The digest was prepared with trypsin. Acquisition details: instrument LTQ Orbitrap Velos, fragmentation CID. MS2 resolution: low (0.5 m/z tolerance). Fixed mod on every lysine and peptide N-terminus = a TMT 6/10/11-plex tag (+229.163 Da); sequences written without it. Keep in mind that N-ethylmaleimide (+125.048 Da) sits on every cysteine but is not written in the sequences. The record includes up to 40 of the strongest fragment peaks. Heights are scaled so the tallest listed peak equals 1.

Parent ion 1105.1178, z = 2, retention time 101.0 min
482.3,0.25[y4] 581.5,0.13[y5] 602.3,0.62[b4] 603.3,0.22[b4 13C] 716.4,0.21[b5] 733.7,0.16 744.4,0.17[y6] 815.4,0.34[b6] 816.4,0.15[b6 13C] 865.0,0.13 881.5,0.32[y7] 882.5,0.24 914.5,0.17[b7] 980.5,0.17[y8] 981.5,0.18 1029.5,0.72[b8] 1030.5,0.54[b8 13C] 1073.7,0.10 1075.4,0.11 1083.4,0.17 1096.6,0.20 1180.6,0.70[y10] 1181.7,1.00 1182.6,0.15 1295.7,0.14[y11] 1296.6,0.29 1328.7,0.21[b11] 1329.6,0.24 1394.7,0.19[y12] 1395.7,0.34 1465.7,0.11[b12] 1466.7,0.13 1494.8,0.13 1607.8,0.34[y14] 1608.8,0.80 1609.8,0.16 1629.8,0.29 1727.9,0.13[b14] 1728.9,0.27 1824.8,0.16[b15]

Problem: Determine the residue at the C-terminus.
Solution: Arginine (R)

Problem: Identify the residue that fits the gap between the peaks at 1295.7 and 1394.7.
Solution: gap=99.0; residue=valine (V); residue mass=99.1

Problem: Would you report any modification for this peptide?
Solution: No reportable modification.

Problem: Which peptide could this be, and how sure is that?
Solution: GVTDNVVDTVVHYVPLPR (secure, 99%)